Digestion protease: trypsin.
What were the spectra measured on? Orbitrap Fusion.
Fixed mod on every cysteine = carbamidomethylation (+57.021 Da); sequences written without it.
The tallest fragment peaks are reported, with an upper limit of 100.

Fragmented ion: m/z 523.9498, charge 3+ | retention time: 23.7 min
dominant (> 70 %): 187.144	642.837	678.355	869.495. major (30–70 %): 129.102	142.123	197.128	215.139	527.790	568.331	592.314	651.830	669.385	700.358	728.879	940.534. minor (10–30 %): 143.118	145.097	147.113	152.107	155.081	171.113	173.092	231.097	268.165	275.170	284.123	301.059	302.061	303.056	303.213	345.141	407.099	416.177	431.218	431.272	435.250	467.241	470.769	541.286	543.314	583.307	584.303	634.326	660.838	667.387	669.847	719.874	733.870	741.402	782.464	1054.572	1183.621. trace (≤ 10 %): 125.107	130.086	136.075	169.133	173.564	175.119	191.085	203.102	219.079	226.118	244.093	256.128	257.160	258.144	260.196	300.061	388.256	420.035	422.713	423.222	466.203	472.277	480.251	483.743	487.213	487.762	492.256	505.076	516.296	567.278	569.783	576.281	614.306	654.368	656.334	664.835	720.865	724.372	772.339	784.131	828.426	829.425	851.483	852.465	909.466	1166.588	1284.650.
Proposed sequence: LTATENASLTHQRK, probability 0.99
Molecular formula: C65H112N22O23 | Precursor mass error: +0.3 ppm | Explained intensity: 61% | Bond coverage: 13 of 13 | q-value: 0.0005 | Measured neutral mass: 1568.828 Da | Residues the ladder does not order: none
Identified fragments: 129.102 -> y1-18; 130.086 -> y1-17; 145.097 -> internal-TA-28; 147.113 -> y1; 155.081 -> internal-TA-18; 173.092 -> internal-TA; 187.144 -> a2; 197.128 -> b2-18; 203.102 -> internal-TE-28; 215.139 -> b2; 231.097 -> internal-TE; 244.093 -> internal-EN; 268.165 -> b3-18; 303.213 -> y2; 345.141 -> internal-TEN; 416.177 -> internal-ATEN; 431.272 -> y3; 435.250 -> y7^2; 470.769 -> y8^2; 527.790 -> y9^2; 568.331 -> y4; 583.307 -> y10-18^2; 592.314 -> y10^2; 642.837 -> y11^2; 669.385 -> y5; 669.847 -> y12-17^2; 678.355 -> y12^2; 719.874 -> y13-18^2; 728.879 -> y13^2; 782.464 -> y6; 851.483 -> y7-18; 852.465 -> y7-17; 869.495 -> y7; 940.534 -> y8; 1054.572 -> y9; 1166.588 -> y10-17; 1183.621 -> y10